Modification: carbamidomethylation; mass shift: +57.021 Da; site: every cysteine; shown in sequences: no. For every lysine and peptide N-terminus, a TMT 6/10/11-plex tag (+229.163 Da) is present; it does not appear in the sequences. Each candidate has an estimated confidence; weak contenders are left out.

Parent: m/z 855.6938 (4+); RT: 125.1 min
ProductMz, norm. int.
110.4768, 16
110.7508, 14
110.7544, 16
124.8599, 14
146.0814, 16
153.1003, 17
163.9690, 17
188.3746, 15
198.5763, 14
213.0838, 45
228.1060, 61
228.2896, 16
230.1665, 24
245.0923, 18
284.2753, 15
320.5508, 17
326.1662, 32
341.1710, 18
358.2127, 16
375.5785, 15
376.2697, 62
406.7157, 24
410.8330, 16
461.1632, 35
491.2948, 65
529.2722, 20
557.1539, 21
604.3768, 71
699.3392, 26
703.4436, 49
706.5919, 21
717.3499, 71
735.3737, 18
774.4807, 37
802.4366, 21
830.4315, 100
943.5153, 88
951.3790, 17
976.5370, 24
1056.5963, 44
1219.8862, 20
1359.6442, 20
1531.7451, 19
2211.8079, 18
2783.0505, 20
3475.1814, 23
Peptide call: SPDTSLLLPDLLPM(ox)TDPFGSTSDAVIDK (probable)
Mods: oxidation on M14 | Calculated monoisotopic mass: 3418.7835 Da | Explained intensity: 61% | Cleavages seen: 11 of 27
Identified fragments: internal-PD at 213.0838; intact tag at 230.1665; internal-PM(ox) at 245.0923; internal-LPD at 326.1662; y1 at 376.2697; internal-PM(ox)TD at 461.1632; y2 at 491.2948; b3 at 529.2722; y3 at 604.3768; b5-H2O at 699.3392; y4 at 703.4436; b5 at 717.3499; y5 at 774.4807; a6 at 802.4366; b6 at 830.4315; b7 at 943.5153; y7 at 976.5370; b8 at 1056.5963

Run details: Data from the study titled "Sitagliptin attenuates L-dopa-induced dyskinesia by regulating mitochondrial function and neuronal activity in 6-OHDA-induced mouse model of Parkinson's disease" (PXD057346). The biological material was derived from Mus musculus. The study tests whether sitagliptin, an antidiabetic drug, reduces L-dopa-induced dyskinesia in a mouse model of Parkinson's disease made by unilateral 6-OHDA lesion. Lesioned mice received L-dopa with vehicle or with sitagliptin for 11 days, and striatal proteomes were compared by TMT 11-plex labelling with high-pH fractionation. Experimental condition: run type: fraction series; material: striatum; mixed conditions: vehicle + L-dopa and sitagliptin + L-dopa; fraction: fraction 03. Enzyme used for proteolysis: trypsin. Mass spectrometer: Orbitrap Exploris 240. Fragmentation method: HCD.